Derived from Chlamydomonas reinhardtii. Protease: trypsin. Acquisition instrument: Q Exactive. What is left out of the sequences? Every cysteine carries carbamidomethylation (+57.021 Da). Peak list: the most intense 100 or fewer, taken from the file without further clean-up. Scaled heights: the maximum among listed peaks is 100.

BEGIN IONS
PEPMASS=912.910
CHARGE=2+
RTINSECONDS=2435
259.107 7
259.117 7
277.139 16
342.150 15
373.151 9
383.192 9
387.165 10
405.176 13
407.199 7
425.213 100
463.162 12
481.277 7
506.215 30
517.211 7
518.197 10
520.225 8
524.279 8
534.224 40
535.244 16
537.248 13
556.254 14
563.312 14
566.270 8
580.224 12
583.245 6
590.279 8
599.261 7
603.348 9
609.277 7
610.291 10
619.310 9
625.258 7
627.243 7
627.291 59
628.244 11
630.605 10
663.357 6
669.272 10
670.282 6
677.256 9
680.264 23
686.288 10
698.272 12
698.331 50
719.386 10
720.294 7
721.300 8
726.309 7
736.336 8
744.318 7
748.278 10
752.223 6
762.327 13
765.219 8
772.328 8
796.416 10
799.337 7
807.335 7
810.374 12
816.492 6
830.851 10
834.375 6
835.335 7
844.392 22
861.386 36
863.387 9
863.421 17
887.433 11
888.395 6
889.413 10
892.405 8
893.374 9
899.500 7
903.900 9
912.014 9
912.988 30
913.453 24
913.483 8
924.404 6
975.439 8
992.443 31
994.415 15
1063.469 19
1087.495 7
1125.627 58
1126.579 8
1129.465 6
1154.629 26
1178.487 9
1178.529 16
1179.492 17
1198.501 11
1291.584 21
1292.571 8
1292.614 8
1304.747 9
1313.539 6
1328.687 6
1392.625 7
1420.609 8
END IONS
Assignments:
- y4, 425.213
- y5 +M, 556.254
- y6 +A, 627.291
- y7 +A, 698.331
- y8 +Y, 861.386
- y9 +M, 992.443
- y10 +A, 1063.469
- y11 +D, 1178.487
- y12 +L, 1291.584
- y13 +E, 1420.609
- b3 +FQE, 405.176
- b4 +E, 534.224
- b6 +LD, 762.327
- b10, 1198.501
- y4-H2O, 407.199
- y6-H2O, 609.277
- y15-NH3(2+), 830.851
- b2-NH3, 259.107
- b3-H2O, 387.165
- b6-H2O, 744.318
- prec-H2O(2+), 903.900
Top hit: FQEELDAMYAAMPATH
Certainty: 90%
Mods: none
Monoisotopic mass: 1823.7859 Da
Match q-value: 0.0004
Neutral mass: 1823.805 Da